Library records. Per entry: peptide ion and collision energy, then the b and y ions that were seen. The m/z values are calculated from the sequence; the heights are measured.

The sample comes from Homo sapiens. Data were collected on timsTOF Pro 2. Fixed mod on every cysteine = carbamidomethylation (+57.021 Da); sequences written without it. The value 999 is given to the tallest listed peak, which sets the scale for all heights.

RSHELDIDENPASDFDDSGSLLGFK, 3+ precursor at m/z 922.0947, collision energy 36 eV
605.278 / 348 b10^2
653.805 / 795 b11^2
721.424 / 592 y7
778.367 / 467 y15^2
808.456 / 237 y8
835.389 / 999 y16^2
851.437 / 539 b7
923.483 / 230 y9
1038.510 / 342 y10
1095.506 / 276 b9
1185.579 / 769 y11
1209.549 / 855 b10
1309.586 / 638 b24^2

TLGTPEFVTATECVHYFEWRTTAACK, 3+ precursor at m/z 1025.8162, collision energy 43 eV
215.139 / 373 b2
272.160 / 486 b3
373.208 / 999 b4
470.261 / 394 b5
561.772 / 383 y9^2
746.372 / 437 b7
845.440 / 486 b8
914.917 / 745 y14^2
979.438 / 448 y15^2
993.493 / 707 y8
1017.525 / 421 b10
1029.962 / 572 y16^2
1065.480 / 642 y17^2
1116.004 / 556 y18^2
1165.538 / 383 y19^2
1269.604 / 351 y10
1303.594 / 481 y21^2
1352.120 / 605 y22^2
1402.644 / 583 y23^2
1431.155 / 232 y24^2
1432.668 / 351 y11
1569.727 / 383 y12

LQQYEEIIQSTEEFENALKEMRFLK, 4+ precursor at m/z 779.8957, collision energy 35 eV
242.150 / 402 b2
370.208 / 229 b3
407.265 / 222 y3
533.272 / 319 b4
662.314 / 353 b5
689.879 / 766 y11^2
694.407 / 466 y5
763.413 / 661 y12^2
791.357 / 830 b6
823.449 / 71 y6
827.935 / 342 y13^2
892.456 / 473 y14^2
904.441 / 995 b7
942.980 / 552 y15^2
951.544 / 139 y7
986.496 / 421 y16^2
1017.525 / 229 b8
1050.525 / 999 y17^2
1107.067 / 233 y18^2
1145.584 / 210 b9
1147.563 / 75 b19^2
1163.609 / 338 y19^2
1228.130 / 342 y20^2
1232.616 / 180 b10
1374.183 / 188 y22^2

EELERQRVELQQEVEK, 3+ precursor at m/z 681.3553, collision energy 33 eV
276.155 / 93 y2
375.224 / 530 y3
520.778 / 441 b8^2
693.373 / 283 y11^2
705.870 / 548 b11^2
771.423 / 432 y12^2
834.421 / 999 b13^2
835.945 / 330 y13^2
873.468 / 218 y7
883.955 / 562 b14^2
892.487 / 270 y14^2
948.477 / 511 b15^2